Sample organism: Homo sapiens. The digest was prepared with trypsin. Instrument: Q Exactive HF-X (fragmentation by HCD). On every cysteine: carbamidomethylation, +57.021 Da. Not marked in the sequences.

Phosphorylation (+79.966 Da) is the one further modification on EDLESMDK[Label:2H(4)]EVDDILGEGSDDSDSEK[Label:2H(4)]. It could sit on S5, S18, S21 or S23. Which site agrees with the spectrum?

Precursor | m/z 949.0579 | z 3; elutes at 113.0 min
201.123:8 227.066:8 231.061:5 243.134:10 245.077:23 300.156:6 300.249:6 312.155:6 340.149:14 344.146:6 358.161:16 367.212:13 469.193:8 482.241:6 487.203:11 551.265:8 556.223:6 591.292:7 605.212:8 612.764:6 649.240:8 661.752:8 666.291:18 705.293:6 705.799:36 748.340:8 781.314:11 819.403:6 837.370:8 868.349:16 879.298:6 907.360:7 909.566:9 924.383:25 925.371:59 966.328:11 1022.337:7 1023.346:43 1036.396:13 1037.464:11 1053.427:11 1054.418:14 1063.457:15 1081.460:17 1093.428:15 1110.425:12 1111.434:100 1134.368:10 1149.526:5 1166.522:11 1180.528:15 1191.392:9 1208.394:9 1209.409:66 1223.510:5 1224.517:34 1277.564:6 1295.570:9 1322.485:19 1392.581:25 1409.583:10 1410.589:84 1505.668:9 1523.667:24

The site is S21, and the peptide is written EDLESMDK[Label:2H(4)]EVDDILGEGSDDS[Phospho]DSEK[Label:2H(4)]. y_3 at 367.212 and y_4 at 482.241 can be explained by S21 but not by S23. Evidence: y_5 at 649.240 and y_7 at 879.298. Fits S21. Does not fit S18. Looking at y_9 at 1023.346, y_11 at 1209.409 and b_12 at 1410.589, the match is with S21, not with S5.

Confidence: firm, 99%
Fragment assignments:
- 227.07: b_2-H2O
- 231.06: internal DD
- 243.13: internal LE
- 245.08: b_2
- 300.16: internal LGE
- 340.15: b_3-H2O
- 344.15: internal EVD
- 358.16: b_3
- 367.21: y_3
- 469.19: b_4-H2O
- 482.24: y_4
- 487.20: b_4
- 551.27: y_5-H3PO4
- 556.22: b_5-H2O
- 605.21: y_11(2+)
- 612.76: y_12-H3PO4(2+)
- 649.24: y_5
- 661.75: y_12(2+)
- 666.29: y_6-H3PO4
- 705.80: b_12(2+)
- 781.31: y_7-H3PO4
- 868.35: y_8-H3PO4
- 879.30: y_7
- 925.37: y_9-H3PO4
- 966.33: y_8
- 1023.35: y_9
- 1054.42: y_10-H3PO4
- 1063.46: b_9-H2O
- 1081.46: b_9
- 1111.43: y_11-H3PO4
- 1134.37: y_10-H2O
- 1180.53: b_10
- 1191.39: y_11-H2O
- 1209.41: y_11
- 1224.52: y_12-H3PO4
- 1277.56: b_11-H2O
- 1295.57: b_11
- 1322.49: y_12
- 1392.58: b_12-H2O
- 1410.59: b_12
- 1505.67: b_13-H2O
- 1523.67: b_13